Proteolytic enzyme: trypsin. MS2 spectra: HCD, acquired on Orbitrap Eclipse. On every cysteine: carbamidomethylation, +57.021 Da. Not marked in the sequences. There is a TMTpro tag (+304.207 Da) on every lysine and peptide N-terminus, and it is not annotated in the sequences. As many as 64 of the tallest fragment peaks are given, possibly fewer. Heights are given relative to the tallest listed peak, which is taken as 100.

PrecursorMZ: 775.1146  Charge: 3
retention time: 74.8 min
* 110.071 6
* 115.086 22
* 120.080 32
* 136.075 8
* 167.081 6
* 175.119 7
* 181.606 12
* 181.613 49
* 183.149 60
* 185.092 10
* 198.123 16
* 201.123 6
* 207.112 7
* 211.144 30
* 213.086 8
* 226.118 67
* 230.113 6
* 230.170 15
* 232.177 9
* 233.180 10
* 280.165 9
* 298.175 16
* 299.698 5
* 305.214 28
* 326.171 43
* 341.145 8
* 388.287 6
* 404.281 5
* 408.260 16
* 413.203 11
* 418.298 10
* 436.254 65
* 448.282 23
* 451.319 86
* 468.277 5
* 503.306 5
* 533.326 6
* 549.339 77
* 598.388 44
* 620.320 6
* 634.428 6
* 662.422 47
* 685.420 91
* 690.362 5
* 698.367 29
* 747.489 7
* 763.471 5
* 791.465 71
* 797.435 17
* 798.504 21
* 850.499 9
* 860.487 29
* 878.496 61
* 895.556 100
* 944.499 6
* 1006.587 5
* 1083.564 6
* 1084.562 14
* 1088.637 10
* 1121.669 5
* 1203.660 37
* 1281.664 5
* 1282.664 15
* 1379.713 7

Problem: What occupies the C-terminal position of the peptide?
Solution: K = lysine.

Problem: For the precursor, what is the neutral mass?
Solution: With 1.00728 as the proton mass, (m/z − 1.00728) × 3 = 2322.322 Da.

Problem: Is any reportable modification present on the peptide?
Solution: No, none.

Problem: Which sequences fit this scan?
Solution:
#1 MLLESPIDPQPLSFK	99%

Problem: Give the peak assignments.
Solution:
- 120.080: imm(F)
- 167.081: int. SP-H2O
- 183.149: int. PI-CO
- 185.092: int. SP
- 198.123: int. PQ-CO
- 201.123: int. LS
- 211.144: int. PI
- 213.086: int. DP
- 226.118: int. PQ
- 280.165: int. SPI-H2O
- 298.175: int. SPI
- 299.698: y(2)++
- 305.214: intact tag
- 326.171: int. PID
- 341.145: int. DPQ
- 408.260: a(1)
- 413.203: int. SPID
- 436.254: b(1)
- 448.282: y(5)++
- 451.319: y(1)
- 503.306: y(6)-H2O++
- 549.339: b(2)
- 598.388: y(2)
- 634.428: a(3)
- 662.422: b(3)
- 685.420: y(3)
- 763.471: a(4)
- 791.465: b(4)
- 798.504: y(4)
- 850.499: a(5)
- 860.487: b(5)-H2O
- 878.496: b(5)
- 895.556: y(5)
- 1006.587: y(6)-NH3
- 1088.637: b(7)
- 1203.660: b(8)

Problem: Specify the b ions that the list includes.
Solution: b1, b2, b3, b4, b5, b7 and b8.

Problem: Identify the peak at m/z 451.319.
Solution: The ion observed at m/z 451.319 is y(1). It represents the last residue (K), charge 1+.

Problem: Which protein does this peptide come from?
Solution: Adipocyte plasma membrane-associated protein (APMAP, Q9HDC9), residues 59 to 73.